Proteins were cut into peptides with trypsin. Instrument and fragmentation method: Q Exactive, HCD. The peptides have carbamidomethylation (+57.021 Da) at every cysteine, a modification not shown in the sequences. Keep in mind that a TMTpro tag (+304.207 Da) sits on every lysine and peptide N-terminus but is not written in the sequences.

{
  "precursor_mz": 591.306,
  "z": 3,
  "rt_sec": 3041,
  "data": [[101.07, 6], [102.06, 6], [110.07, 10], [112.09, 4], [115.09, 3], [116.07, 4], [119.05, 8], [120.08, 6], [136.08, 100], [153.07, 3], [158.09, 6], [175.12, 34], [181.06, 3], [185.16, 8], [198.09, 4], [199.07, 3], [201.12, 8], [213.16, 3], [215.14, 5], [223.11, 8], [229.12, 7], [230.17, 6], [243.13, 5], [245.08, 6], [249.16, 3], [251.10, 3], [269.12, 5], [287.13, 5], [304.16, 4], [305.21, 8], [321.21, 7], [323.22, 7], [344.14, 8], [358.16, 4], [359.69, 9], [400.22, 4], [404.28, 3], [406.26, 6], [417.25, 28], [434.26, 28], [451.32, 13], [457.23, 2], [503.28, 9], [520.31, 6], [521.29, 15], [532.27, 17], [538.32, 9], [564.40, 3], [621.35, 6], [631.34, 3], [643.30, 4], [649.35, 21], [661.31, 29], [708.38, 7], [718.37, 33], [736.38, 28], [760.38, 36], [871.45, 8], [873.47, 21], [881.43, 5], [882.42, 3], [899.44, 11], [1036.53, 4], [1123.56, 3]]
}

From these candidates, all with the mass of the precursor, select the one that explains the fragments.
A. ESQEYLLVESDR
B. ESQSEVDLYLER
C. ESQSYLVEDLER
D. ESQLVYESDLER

C: ESQSYLVEDLER.

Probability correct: 0.99
Matched peaks: 101.07 -> Q immonium; 102.06 -> E immonium; 112.09 -> R-NH3 immonium; 136.08 -> Y immonium; 158.09 -> y1-NH3; 175.12 -> y1; 185.16 -> internal LV-CO; 201.12 -> internal VE-CO; 213.16 -> internal LV; 215.14 -> internal LE-CO; 223.11 -> internal SY-CO; 229.12 -> internal VE; 243.13 -> internal LE; 245.08 -> internal ED; 251.10 -> internal SY; 287.13 -> y2-NH3; 304.16 -> y2; 305.21 -> intact tag; 344.14 -> internal VED; 358.16 -> internal EDL; 400.22 -> y3-NH3; 406.26 -> a1; 417.25 -> y3; 434.26 -> b1; 457.23 -> internal LVED; 503.28 -> b2-H2O; 521.29 -> b2; 532.27 -> y4; 621.35 -> a3; 631.34 -> b3-H2O; 643.30 -> y5-H2O; 649.35 -> b3; 661.31 -> y5; 708.38 -> a4; 718.37 -> b4-H2O; 736.38 -> b4; 760.38 -> y6; 871.45 -> a5; 873.47 -> y7; 881.43 -> b5-H2O; 882.42 -> b5-NH3; 899.44 -> b5; 1036.53 -> y8; 1123.56 -> y9